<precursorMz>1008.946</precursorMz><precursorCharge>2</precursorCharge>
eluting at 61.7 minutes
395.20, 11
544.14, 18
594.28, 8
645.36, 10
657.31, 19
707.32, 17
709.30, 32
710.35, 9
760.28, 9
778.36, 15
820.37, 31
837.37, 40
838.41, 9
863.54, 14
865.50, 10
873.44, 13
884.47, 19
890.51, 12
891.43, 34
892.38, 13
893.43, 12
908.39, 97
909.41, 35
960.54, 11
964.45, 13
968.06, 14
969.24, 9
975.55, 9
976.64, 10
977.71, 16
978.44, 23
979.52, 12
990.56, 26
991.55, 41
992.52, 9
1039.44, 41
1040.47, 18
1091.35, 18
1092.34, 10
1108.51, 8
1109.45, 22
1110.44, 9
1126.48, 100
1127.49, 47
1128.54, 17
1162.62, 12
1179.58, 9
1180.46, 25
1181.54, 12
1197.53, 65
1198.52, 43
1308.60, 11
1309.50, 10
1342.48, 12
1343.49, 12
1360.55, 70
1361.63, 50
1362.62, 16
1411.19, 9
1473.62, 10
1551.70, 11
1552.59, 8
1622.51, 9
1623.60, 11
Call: AIDDEIYASMAQDQATM[Oxidation]K (near certain)
Elemental formula: C83H133N21O33S2; Calculated mass: 2015.8816 Da; Bonds covered: 11 of 17; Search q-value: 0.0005; Neutral mass: 2015.877 Da
What each peak is:
- y3 +TM[Oxidation]K, 395.20
- y5 +QA, 594.28
- y6 +D, 709.30
- y7 +Q, 837.37
- y8 +A, 908.39
- y9 +M, 1039.44
- y10 +S, 1126.48
- y11 +A, 1197.53
- y12 +Y, 1360.55
- y13 +I, 1473.62
- b5, 544.14
- b6 +I, 657.31
- b7 +Y, 820.37
- b8 +A, 891.43
- b9 +S, 978.44
- b10 +M, 1109.45
- b11 +A, 1180.46
- b12 +Q, 1308.60
- b14 +DQ, 1551.70
- y10-18, 1108.51
- b8-18, 873.44
- y6 iso1, 710.35
- y7 iso1, 838.41
- b8 iso1, 892.38
- y8 iso1, 909.41
- b9 iso1, 979.52
- y9 iso1, 1040.47
- b10 iso1, 1110.44
- y10 iso1, 1127.49
- b11 iso1, 1181.54
- y11 iso1, 1198.52
- b12 iso1, 1309.50
- y12 iso1, 1361.63
- b14 iso1, 1552.59

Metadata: Protease for the digest: trypsin. The peptide ions were fragmented by CID; the mass spectrometer was LTQ Orbitrap Velos. Fragment tolerance: 0.5 m/z.